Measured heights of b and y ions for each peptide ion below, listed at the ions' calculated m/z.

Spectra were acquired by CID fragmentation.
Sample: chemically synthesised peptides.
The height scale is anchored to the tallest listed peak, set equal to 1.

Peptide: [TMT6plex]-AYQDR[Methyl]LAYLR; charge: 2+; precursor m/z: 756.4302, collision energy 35
<peaks>
1) 288.203 <0.02> y2
2) 301.207 <0.06> b1
3) 403.256 <0.05> y6^2
4) 439.240 <0.02> b5^2
5) 451.266 <0.03> y3
6) 460.769 <0.02> y7^2
7) 464.271 <0.06> b2
8) 495.782 <0.02> b6^2
9) 522.303 <0.06> y4
10) 524.799 <0.03> y8^2
11) 531.301 <0.05> b7^2
12) 592.329 <0.09> b3
13) 606.330 <0.04> y9^2
14) 612.832 <0.12> b8^2
15) 635.388 <0.10> y5
16) 669.374 <0.54> b9^2
17) 707.356 <1.00> b4
18) 805.504 <0.48> y6
19) 877.473 <0.03> b5
20) 920.531 <0.01> y7
21) 990.557 <0.02> b6
22) 1048.590 <0.01> y8
23) 1061.594 <0.03> b7
24) 1211.653 <0.02> y9
25) 1224.657 <0.05> b8
26) 1337.741 <0.22> b9
</peaks>

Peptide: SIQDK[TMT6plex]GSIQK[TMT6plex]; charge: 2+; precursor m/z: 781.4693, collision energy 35
<peaks>
1) 376.276 <0.07> y1
2) 473.264 <0.01> b7^2
3) 504.334 <0.08> y2
4) 559.869 <1.00> y6^2
5) 617.418 <0.12> y3
6) 681.411 <0.16> y8^2
7) 704.450 <0.06> y4
8) 737.953 <0.06> y9^2
9) 761.472 <0.10> y5
10) 801.467 <0.04> b5
11) 858.488 <0.03> b6
12) 945.520 <0.03> b7
13) 1058.604 <0.05> b8
14) 1186.663 <0.08> b9
15) 1233.757 <0.02> y7
</peaks>

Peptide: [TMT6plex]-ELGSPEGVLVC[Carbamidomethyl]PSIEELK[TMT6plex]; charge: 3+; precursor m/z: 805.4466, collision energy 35
<peaks>
1) 359.213 <0.07> b1
2) 374.226 <0.02> y4^2
3) 376.276 <0.76> y1
4) 430.768 <0.04> y5^2
5) 472.297 <0.09> b2
6) 474.284 <0.06> y6^2
7) 489.360 <0.41> y2
8) 522.811 <0.48> y7^2
9) 529.318 <0.09> b3
10) 616.350 <0.13> b4
11) 618.402 <0.24> y3
12) 652.360 <0.17> y9^2
13) 708.902 <0.17> y10^2
14) 713.403 <0.09> b5
15) 747.445 <0.54> y4
16) 758.436 <0.07> y11^2
17) 786.947 <0.54> y12^2
18) 842.446 <0.09> b6
19) 851.468 <0.07> y13^2
20) 860.529 <0.15> y5
21) 899.467 <0.30> b7
22) 943.511 <0.07> y15^2
23) 947.561 <0.13> y6
24) 972.021 <0.11> y16^2
25) 998.536 <0.59> b8
26) 1028.563 <0.07> y17^2
27) 1044.614 <1.00> y7
28) 1111.620 <0.26> b9
29) 1204.645 <0.67> y8
30) 1210.688 <0.52> b10
31) 1303.713 <0.13> y9
32) 1370.719 <0.28> b11
33) 1416.797 <0.04> y10
</peaks>

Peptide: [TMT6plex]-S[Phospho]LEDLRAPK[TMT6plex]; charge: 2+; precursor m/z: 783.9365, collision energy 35
<peaks>
1) 376.276 <0.07> y1
2) 397.169 <0.06> b1
3) 407.279 <0.11> y5^2
4) 473.328 <0.20> y2
5) 544.366 <0.10> y3
6) 547.776 <0.01> b7^2
7) 585.856 <0.09> y8^2
8) 596.302 <0.02> b8^2
9) 639.295 <0.08> b3
10) 700.467 <0.08> y4
11) 754.322 <0.53> b4
12) 813.551 <1.00> y5
13) 867.406 <0.04> b5
14) 928.578 <0.12> y6
15) 1023.507 <0.05> b6
16) 1057.620 <0.04> y7
17) 1094.544 <0.11> b7
18) 1170.704 <0.10> y8
</peaks>

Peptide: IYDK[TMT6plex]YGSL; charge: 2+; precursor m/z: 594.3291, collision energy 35
<peaks>
1) 219.134 <0.10> y2
2) 276.155 <0.07> y3
3) 277.155 <0.10> b2
4) 375.223 <0.05> b4^2
5) 392.182 <0.10> b3
6) 398.742 <0.02> y5^2
7) 439.219 <0.26> y4
8) 456.755 <0.15> b5^2
9) 485.266 <0.16> b6^2
10) 528.782 <1.00> b7^2
11) 537.787 <0.53> y7^2
12) 749.440 <0.41> b4
13) 796.477 <0.14> y5
14) 911.504 <0.44> y6
15) 912.503 <0.52> b5
16) 969.524 <0.21> b6
17) 1056.556 <0.02> b7
18) 1074.567 <0.01> y7
</peaks>

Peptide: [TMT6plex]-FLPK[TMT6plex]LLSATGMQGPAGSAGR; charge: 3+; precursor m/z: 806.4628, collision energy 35
<peaks>
1) 303.178 <0.04> y3
2) 308.164 <0.01> y7^2
3) 336.675 <0.01> y8^2
4) 377.239 <0.29> b1
5) 447.231 <0.09> y5
6) 466.224 <0.02> y10^2
7) 472.820 <0.21> b4^2
8) 490.323 <0.29> b2
9) 494.735 <0.01> y11^2
10) 518.268 <0.02> y6
11) 529.362 <0.35> b5^2
12) 545.259 <0.02> y12^2
13) 585.904 <0.35> b6^2
14) 587.375 <0.06> b3
15) 615.321 <0.32> y7
16) 624.294 <0.04> y14^2
17) 629.420 <0.48> b7^2
18) 664.939 <0.41> b8^2
19) 672.342 <0.45> y8
20) 680.836 <0.05> y15^2
21) 715.463 <0.43> b9^2
22) 737.378 <0.06> y16^2
23) 743.974 <0.59> b10^2
24) 800.401 <0.05> y9
25) 809.494 <0.10> b11^2
26) 873.523 <0.66> b12^2
27) 902.034 <0.22> b13^2
28) 916.007 <0.05> y17^2
29) 931.441 <0.13> y10
30) 944.633 <0.04> b4
31) 950.560 <0.04> b14^2
32) 964.533 <1.00> y18^2
33) 986.079 <0.24> b15^2
34) 988.463 <0.38> y11
35) 1014.589 <0.12> b16^2
36) 1021.075 <0.52> y19^2
37) 1057.717 <0.09> b5
38) 1089.511 <0.27> y12
39) 1093.624 <0.11> b18^2
40) 1122.135 <0.27> b19^2
41) 1160.548 <0.16> y13
42) 1170.802 <0.06> b6
43) 1247.580 <0.30> y14
44) 1257.833 <0.02> b7
45) 1328.871 <0.02> b8
46) 1360.664 <0.11> y15
47) 1429.918 <0.01> b9
48) 1473.748 <0.05> y16
49) 1486.940 <0.01> b10
50) 1617.980 <0.02> b11
</peaks>

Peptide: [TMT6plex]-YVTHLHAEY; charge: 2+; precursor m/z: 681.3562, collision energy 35
<peaks>
1) 316.656 <0.01> y5^2
2) 365.708 <0.08> b4^2
3) 385.185 <0.15> y6^2
4) 393.234 <0.09> b1
5) 422.250 <0.06> b5^2
6) 485.243 <0.02> y8^2
7) 490.779 <0.88> b6^2
8) 492.302 <0.09> b2
9) 519.220 <0.29> y4
10) 526.298 <0.94> b7^2
11) 590.819 <1.00> b8^2
12) 593.350 <0.09> b3
13) 632.304 <0.08> y5
14) 730.409 <0.24> b4
15) 769.363 <0.03> y6
16) 843.493 <0.54> b5
17) 870.410 <0.02> y7
18) 969.479 <0.02> y8
19) 980.552 <0.03> b6
20) 1051.589 <0.01> b7
</peaks>

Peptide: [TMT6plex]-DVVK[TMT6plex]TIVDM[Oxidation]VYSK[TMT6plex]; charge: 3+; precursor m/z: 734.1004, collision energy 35
<peaks>
1) 345.197 <0.07> b1
2) 376.276 <0.13> y1
3) 450.800 <0.07> b4^2
4) 463.308 <0.20> y2
5) 501.323 <0.20> b5^2
6) 543.334 <0.13> b3
7) 557.865 <0.33> b6^2
8) 607.400 <0.40> b7^2
9) 626.371 <0.40> y3
10) 664.913 <1.00> b8^2
11) 725.440 <0.13> y4
12) 738.431 <0.13> b9^2
13) 787.965 <0.27> b10^2
14) 869.497 <0.13> b11^2
15) 872.475 <0.27> y5
16) 987.502 <0.13> y6
17) 1086.570 <0.07> y7
</peaks>

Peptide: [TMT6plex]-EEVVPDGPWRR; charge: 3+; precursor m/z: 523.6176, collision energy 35
<peaks>
1) 175.119 <0.02> y1
2) 307.680 <0.01> y4^2
3) 336.190 <1.00> y5^2
4) 442.230 <0.02> y7^2
5) 488.255 <0.02> b2
6) 517.299 <0.01> y3
7) 541.299 <0.01> y9^2
8) 587.324 <0.03> b3
9) 686.392 <0.07> b4
10) 697.867 <0.03> b10^2
11) 898.472 <0.28> b6
</peaks>